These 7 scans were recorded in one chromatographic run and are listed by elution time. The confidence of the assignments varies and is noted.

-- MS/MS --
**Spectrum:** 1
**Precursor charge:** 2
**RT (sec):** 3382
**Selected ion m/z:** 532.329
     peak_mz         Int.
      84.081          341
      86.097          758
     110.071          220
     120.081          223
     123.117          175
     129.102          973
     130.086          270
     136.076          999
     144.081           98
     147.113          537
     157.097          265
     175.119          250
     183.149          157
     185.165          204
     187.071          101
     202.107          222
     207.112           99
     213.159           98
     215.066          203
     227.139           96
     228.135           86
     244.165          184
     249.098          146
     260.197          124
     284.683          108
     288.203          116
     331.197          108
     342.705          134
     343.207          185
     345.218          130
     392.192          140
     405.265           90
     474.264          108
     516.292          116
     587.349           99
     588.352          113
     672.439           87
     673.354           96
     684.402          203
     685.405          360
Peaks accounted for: 147.113 y1, 260.197 y2, 405.265 y7++, 392.192 b3, 129.102 y1-H2O, 130.086 y1-NH3, 673.354 b6-H2O, 227.139 a2, 84.081 imm K-NH3, 86.097 imm L/I, 110.071 imm H
Best hit: (+26.02)-LDHVVTIIK
Estimated probability: 0.85
Theoretical neutral mass: 1062.6437 Da
Protein: Protein arginine N-methyltransferase 1 (Prmt1, Q9JIF0)
Taxon: Mus musculus

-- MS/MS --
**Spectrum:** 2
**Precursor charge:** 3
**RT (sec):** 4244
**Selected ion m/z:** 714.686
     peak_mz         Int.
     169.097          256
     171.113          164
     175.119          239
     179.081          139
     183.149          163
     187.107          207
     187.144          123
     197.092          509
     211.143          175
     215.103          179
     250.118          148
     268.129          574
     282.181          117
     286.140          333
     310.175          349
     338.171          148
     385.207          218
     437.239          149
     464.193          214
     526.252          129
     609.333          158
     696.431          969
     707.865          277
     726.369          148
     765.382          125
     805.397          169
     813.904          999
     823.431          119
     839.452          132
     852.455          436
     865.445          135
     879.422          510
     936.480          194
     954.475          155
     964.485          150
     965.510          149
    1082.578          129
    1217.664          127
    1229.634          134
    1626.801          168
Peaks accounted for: 310.175 y2, 526.252 y4, 726.369 y6, 839.452 y7, 954.475 y8, 1082.578 y9, 1229.634 y10, 707.865 y12++, 765.382 y13++, 1626.801 y14, 813.904 y14++, 879.422 y15++, 964.485 y17++, 215.103 b2, 286.140 b3, 385.207 b4, 936.480 y8-H2O, 805.397 y14-NH3++, 197.092 b2-H2O, 268.129 b3-H2O, 187.107 a2, 171.113 int AV
Best hit: (+42.01)-ATAVMPDGQFKDISLSEYK
Estimated probability: 0.85
Molecular formula: C95H148N22O32S
Theoretical neutral mass: 2141.0351 Da
Protein: Peroxiredoxin-1 (Prdx1, P35700)
Taxon: Mus musculus

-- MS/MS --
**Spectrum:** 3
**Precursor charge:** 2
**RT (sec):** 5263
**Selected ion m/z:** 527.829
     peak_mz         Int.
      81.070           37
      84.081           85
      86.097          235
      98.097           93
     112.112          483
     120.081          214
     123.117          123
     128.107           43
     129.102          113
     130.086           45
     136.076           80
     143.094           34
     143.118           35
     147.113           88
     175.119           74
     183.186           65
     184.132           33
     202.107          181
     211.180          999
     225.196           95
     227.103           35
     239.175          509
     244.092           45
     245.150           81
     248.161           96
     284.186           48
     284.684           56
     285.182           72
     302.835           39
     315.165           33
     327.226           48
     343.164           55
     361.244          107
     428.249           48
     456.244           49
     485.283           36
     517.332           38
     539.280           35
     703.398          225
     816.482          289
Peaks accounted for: 147.113 y1, 248.161 y2, 361.244 y3, 517.332 y5, 703.398 y7, 816.482 y8, 239.175 b2, 129.102 y1-H2O, 130.086 y1-NH3, 98.097 a1, 211.180 a2, 244.092 int GEG, 343.164 int GEGV, 84.081 imm K-NH3, 86.097 imm L/I
Best hit: (+26.02)-VLIGEGVLTK
Estimated probability: 0.45
Alternatives: (+26.02)-VLLGEGVLTK, probability 0.45
Leucine and isoleucine cannot be told apart here.

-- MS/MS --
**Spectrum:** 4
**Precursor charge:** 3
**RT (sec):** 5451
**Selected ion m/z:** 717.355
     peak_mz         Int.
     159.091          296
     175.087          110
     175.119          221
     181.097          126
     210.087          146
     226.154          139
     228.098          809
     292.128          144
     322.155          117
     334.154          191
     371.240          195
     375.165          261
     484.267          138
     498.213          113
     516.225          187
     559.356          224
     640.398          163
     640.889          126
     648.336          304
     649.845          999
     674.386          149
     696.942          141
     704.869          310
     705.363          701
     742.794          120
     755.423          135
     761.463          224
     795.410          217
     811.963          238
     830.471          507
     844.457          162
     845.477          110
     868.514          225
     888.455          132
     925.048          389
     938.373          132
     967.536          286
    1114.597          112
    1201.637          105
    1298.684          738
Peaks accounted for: 175.119 y1, 559.356 y5, 674.386 y6, 830.471 y8, 967.536 y9, 484.267 y9++, 1114.597 y10, 1201.637 y11, 1298.684 y12, 649.845 y12++, 795.410 y14++, 888.455 y15++, 228.098 b2, 375.165 b3, 704.869 y13-H2O++, 705.363 y13-NH3++, 210.087 b2-H2O, 292.128 int YQ, 334.154 int FW, 159.091 imm W
Best hit: (+42.01)-ANFWYQPSFHGVDLSALR
Estimated probability: 0.85
Molecular formula: C101H140N26O27
Theoretical neutral mass: 2149.0381 Da
Protein: Histone-arginine methyltransferase CARM1 (Carm1, Q9WVG6)
Taxon: Mus musculus

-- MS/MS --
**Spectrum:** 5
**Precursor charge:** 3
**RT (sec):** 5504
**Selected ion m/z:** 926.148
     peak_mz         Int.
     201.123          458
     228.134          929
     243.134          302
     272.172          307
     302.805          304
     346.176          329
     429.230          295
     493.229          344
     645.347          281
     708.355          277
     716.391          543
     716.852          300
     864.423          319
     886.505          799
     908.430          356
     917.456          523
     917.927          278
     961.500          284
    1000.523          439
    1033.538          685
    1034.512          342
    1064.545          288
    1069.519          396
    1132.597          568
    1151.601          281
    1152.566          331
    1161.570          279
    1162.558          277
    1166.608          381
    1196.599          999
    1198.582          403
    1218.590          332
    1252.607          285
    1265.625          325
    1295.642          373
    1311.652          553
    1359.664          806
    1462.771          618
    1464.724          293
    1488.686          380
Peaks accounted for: 1252.607 y11, 1462.771 y13, 228.134 b2, 1166.608 b21++, 1152.566 y20-NH3++, 1265.625 y22-H2O++, 1295.642 b11-H2O
Best hit: VQINAIC(+57.02)SQWLPISHAVLAMVC(+57.02)HK as its M+1 isotope
Estimated probability: 0.20
Alternatives: VQINAIC(+57.02)SQ(+0.98)WLPISHAVLAMVC(+57.02)HK, probability 0.10
Deamidation and a 13C precursor both add about 1 Da.

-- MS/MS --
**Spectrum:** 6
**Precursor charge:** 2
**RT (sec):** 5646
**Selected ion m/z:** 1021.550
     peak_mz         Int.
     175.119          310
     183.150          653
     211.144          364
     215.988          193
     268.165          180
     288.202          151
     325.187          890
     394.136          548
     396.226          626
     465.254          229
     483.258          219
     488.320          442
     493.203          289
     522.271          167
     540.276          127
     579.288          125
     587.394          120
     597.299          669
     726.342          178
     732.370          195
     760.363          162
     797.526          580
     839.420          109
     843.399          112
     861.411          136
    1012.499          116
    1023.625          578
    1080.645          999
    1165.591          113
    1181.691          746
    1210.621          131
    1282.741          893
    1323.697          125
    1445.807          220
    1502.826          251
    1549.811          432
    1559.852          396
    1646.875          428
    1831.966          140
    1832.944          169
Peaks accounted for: 175.119 y1, 288.202 y2, 488.320 y4, 587.394 y5, 797.526 y7, 1023.625 y9, 1080.645 y10, 1181.691 y11, 1282.741 y12, 1445.807 y13, 1502.826 y14, 1559.852 y15, 1646.875 y16, 1831.966 y19, 211.144 b2, 268.165 b3, 325.187 b4, 396.226 b5, 483.258 b6, 540.276 b7, 597.299 b8, 760.363 b9, 861.411 b10, 522.271 b7-H2O, 579.288 b8-H2O, 843.399 b10-H2O, 183.150 a2, 732.370 a9
Best hit: (+26.02)-ALGGASGGYTTGPEPLVSLLR
Estimated probability: 0.85
Theoretical neutral mass: 2041.0844 Da
Protein: 2-amino-3-ketobutyrate coenzyme A ligase, mitochondrial (Gcat, O88986)
Taxon: Mus musculus

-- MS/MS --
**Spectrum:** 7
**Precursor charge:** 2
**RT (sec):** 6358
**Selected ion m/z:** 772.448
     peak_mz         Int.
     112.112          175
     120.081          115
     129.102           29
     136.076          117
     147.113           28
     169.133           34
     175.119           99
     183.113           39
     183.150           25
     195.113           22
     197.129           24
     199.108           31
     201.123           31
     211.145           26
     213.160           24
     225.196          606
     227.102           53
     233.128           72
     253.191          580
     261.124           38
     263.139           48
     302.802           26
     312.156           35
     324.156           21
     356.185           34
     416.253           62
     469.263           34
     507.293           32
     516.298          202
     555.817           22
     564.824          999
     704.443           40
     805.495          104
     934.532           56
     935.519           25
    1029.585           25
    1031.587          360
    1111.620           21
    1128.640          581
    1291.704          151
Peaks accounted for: 175.119 y1, 704.443 y6, 805.495 y7, 934.532 y8, 1031.587 y9, 516.298 y9++, 1128.640 y10, 564.824 y10++, 1291.704 y11, 253.191 b2, 416.253 b3, 507.293 y9-H2O++, 1111.620 y10-NH3, 555.817 y10-H2O++, 112.112 a1, 225.196 a2, 195.113 int PP, 199.108 int PE-CO, 213.160 int LV, 227.102 int PE, 233.128 int YP-CO, 261.124 int YP, 324.156 int PPE, 120.081 imm F, 136.076 imm Y
Best hit: (+26.02)-LLYPPETGLFLVR
Estimated probability: 0.85
Theoretical neutral mass: 1542.8810 Da
Protein: Tyrosine-protein kinase CSK (Csk, P41241)
Taxon: Mus musculus

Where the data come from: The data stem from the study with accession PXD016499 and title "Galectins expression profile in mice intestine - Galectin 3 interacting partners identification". Taxonomy: Mus musculus. Proteins were proteolysed with trypsin. MS/MS fragmentation: HCD.